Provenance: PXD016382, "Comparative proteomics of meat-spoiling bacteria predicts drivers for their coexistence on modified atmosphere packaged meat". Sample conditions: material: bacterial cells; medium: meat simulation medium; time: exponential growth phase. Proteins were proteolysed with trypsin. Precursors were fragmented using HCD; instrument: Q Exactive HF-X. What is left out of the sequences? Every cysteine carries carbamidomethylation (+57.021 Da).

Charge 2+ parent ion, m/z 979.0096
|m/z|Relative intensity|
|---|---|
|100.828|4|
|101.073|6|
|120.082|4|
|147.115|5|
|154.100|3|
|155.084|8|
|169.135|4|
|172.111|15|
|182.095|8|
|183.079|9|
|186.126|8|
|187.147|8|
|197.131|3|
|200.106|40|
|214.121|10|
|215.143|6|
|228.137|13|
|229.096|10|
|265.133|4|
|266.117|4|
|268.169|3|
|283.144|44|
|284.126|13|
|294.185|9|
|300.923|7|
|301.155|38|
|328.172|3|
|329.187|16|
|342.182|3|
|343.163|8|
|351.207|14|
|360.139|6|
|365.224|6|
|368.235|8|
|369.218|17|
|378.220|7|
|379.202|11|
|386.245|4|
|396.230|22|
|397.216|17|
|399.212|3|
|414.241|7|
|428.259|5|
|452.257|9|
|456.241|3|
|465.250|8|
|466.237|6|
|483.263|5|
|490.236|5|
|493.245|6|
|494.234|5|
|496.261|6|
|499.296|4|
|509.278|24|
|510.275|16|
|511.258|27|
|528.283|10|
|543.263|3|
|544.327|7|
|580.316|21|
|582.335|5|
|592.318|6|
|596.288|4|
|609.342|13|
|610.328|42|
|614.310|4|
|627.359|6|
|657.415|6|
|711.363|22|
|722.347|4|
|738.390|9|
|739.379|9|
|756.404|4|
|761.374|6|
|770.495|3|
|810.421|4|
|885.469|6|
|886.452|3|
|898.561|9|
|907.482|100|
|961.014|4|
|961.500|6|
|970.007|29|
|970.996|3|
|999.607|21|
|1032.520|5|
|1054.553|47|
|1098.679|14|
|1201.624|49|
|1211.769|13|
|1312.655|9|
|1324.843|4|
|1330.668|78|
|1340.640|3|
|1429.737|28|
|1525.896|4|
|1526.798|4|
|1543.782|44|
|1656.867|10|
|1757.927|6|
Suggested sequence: QATINVEFFPVMAGSAFK, probability 99%
Molecular formula: C91H137N21O25S
Theoretical neutral mass: 1955.9815 Da
Precursor error: +11.8 ppm
Bond coverage: 16 of 17
Annotation: 147.115 (y1) | 294.185 (y2) | 365.224 (y3) | 452.257 (y4) | 509.278 (y5) | 580.316 (y6) | 711.363 (y7) | 810.421 (y8) | 907.482 (y9) | 1054.553 (y10) | 1201.624 (y11) | 1330.668 (y12) | 1429.737 (y13) | 1543.782 (y14) | 1656.867 (y15) | 1757.927 (y16) | 200.106 (b2) | 301.155 (b3) | 414.241 (b4) | 528.283 (b5) | 627.359 (b6) | 756.404 (b7) | 1312.655 (y12-H2O) | 182.095 (b2-H2O) | 183.079 (b2-NH3) | 283.144 (b3-H2O) | 284.126 (b3-NH3) | 396.230 (b4-H2O) | 397.216 (b4-NH3) | 510.275 (b5-H2O) | 511.258 (b5-NH3) | 609.342 (b6-H2O) | 610.328 (b6-NH3) | 738.390 (b7-H2O) | 739.379 (b7-NH3) | 1032.520 (b9-H2O) | 101.073 (a1) | 172.111 (a2) | 386.245 (a4) | 970.007 (p-H2O++) | 169.135 (internal-PV-CO) | 186.126 (internal-NV-CO) | 187.147 (internal-TI-CO) | 197.131 (internal-PV) | 214.121 (internal-NV) | 215.143 (internal-TI) | 228.137 (internal-IN) | 328.172 (internal-PVM) | 329.187 (internal-TIN) | 343.163 (internal-NVE) | 399.212 (internal-PVMA) | 428.259 (internal-TINV) | 490.236 (internal-NVEF) | 543.263 (internal-PVMAGS) | 120.082 (imm F)
Probable co-eluting peptide: NNMANSLLVTGAILGVNVR, 2+, precursor 978.55. Ions: 229.096 (b2) | 360.139 (b3) | 544.327 (y5) | 657.415 (y6) | 770.495 (y7) | 898.561 (y9) | 999.607 (y10) | 1098.679 (y11) | 1211.769 (y12) | 1324.843 (y13)